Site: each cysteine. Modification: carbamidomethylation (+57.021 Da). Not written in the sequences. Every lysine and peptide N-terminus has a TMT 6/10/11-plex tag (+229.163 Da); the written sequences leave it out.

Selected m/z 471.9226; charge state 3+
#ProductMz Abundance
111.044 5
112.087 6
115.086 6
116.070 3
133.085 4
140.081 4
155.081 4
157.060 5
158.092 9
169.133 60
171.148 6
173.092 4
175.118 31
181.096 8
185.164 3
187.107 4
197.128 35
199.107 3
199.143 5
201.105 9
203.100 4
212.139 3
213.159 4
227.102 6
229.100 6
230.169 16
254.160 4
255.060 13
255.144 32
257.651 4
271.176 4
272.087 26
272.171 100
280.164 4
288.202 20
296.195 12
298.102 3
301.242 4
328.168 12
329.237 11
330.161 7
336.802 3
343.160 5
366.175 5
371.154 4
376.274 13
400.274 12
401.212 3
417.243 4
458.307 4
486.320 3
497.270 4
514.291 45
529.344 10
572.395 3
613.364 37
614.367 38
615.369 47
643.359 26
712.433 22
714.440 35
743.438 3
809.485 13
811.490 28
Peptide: VANEAADPELR - 99%
PTMs: only the fixed ones
Molecular formula: C57[13C]4H101N16[15N]O21
Calculated monoisotopic mass: 1412.7462 Da
Mass error: -0.2 ppm
Bonds covered: 7 of 10
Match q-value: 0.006
Source protein: Elongation factor 3 (CHLRE_04g222700v5, A8ISZ1)
Residues: 309-319
Species: Chlamydomonas reinhardtii
Neutral mass: 1412.746 Da
Order not shown by the fragments: N3-E4, A5-D7
Fragment annotation:
y(1)+	175.118
y(2)+	288.202
y(3)+	417.243
y(4)+	514.291
y(4)++	257.651
b(1)+	329.237
b(2)+	400.274
b(4)+	643.359
y(1)-NH3+	158.092
y(2)-NH3+	271.176
y(4)-NH3+	497.270
a(1)+	301.242
a(3)+	486.320
immonium R-NH3	112.087
cleaved tag	230.169

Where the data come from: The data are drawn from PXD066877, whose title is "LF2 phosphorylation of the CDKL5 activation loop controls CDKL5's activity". The sample was prepared from Chlamydomonas reinhardtii. Experimental condition: method: TMT 6-plex, Q Exactive Plus. The enzyme used for digestion was trypsin. Method used for fragmentation: HCD.